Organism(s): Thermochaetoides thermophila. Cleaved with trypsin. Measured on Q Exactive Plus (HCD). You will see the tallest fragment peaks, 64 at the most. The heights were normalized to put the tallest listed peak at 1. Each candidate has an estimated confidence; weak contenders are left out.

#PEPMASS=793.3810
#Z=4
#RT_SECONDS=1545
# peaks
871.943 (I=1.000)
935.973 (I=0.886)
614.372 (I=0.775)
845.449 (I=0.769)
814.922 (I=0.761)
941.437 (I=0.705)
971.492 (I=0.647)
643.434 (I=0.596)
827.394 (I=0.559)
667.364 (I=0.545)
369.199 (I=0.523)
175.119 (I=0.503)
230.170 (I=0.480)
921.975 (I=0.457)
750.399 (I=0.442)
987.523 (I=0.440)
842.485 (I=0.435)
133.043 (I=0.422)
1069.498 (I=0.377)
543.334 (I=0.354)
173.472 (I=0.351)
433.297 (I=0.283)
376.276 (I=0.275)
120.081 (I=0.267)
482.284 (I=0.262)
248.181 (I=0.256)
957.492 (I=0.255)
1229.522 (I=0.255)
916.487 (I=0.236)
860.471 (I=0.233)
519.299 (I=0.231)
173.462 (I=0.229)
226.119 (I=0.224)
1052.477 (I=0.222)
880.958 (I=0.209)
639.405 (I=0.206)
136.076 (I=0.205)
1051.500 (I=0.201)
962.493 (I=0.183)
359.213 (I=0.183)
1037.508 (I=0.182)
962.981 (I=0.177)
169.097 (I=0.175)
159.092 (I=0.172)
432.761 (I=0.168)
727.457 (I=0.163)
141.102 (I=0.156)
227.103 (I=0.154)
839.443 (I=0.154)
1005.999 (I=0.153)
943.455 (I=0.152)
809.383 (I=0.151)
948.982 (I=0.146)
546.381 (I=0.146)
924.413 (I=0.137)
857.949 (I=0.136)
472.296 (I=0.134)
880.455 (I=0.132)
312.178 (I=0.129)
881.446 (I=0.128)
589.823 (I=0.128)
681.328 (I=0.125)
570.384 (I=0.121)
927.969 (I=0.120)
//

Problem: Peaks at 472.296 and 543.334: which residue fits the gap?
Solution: Observed 71.038, residue mass 71.037, matched to alanine (A).

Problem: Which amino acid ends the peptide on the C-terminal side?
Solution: Residue: arginine (R).

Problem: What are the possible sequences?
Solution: [TMT6plex]-ELAALN[Deamidated]GTLRDDENQAC[Carbamidomethyl]QNC[Carbamidomethyl]GQIGHR
Conf.: 98%

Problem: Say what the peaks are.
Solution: 133.043 is immonium C(cam), 175.119 is y1, 230.170 is whole tag, 312.178 is y2, 359.213 is b1, 369.199 is y3, 472.296 is b2, 482.284 is y4, 543.334 is b3, 614.372 is b4, 667.364 is y6, 727.457 is b5, 750.399 is b12^2, 814.922 is b13^2, 827.394 is y7, 842.485 is b6, 871.943 is b14^2, 924.413 is y8-17, 935.973 is b15^2, 941.437 is y8, 962.493 is b16-18^2, 962.981 is b16-17^2, 971.492 is b16^2, 1051.500 is b17^2, 1052.477 is y9-17, 1069.498 is y9, 1229.522 is y10

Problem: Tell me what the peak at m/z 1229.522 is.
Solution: The annotation at m/z 1229.522 is y10, which stands for the last 10 residues (CQNCGQIGHR), charge 1+.

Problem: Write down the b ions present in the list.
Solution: b1, b2, b3, b4, b5, b6, b12, b13, b14, b15, b16 and b17.

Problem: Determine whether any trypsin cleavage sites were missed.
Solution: The peptide has 1, after R10.

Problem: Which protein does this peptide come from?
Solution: Branchpoint-bridging protein (CTHT_0068240, G0SH06, Chaetomium thermophilum), residues 290 to 315.